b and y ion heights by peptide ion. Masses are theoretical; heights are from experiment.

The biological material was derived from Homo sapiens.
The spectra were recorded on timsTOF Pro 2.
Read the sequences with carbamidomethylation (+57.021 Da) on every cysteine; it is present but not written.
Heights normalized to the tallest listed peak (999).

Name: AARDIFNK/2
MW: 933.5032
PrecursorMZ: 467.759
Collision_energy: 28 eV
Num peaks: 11
261.156 470 y2
299.183 374 b3
408.224 380 y3
414.210 432 b4
521.308 268 y4
527.294 377 b5
636.335 142 y5
674.362 609 b6
788.405 999 b7
792.436 219 y6
863.473 239 y7

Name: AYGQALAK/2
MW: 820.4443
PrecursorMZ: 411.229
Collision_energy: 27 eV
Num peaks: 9
218.150 251 y2
292.129 314 b3
331.234 267 y3
402.271 563 y4
420.188 206 b4
530.330 664 y5
587.351 999 y6
604.309 138 b6
750.414 660 y7

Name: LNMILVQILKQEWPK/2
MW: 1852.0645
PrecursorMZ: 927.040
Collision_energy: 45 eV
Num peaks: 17
228.134 724 b2
359.175 999 b3
472.259 351 b4
585.343 534 b5
684.411 701 b6
687.346 526 y5
812.470 397 b7
815.441 480 y6
925.554 541 b8
928.525 282 y7
1041.609 534 y8
1169.668 640 y9
1268.736 671 y10
1294.792 900 b11
1381.820 557 y11
1423.834 389 b12
1494.904 579 y12

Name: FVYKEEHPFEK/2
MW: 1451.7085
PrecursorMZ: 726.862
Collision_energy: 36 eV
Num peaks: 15
247.144 739 b2
276.155 519 y2
423.224 839 y3
520.277 663 y4
538.302 313 b4
657.336 999 y5
667.345 633 b5
786.378 762 y6
796.388 427 b6
915.421 877 y7
933.446 610 b7
1030.499 458 b8
1043.516 648 y8
1177.568 519 b9
1206.579 458 y9

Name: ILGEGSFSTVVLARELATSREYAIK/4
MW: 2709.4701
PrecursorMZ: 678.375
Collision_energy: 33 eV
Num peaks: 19
284.197 127 b3
390.224 547 y6++
704.361 560 b7
754.415 407 y13++
791.393 496 b8
810.957 554 y14++
860.491 694 y15++
866.473 853 y7
910.025 401 y16++
960.549 617 y17++
966.525 573 b19++
967.521 293 y8
1004.065 999 y18++
1038.558 127 y9
1077.599 293 y19++
1121.115 573 y20++
1149.626 382 y21++
1226.148 541 b23++
1242.658 375 y23++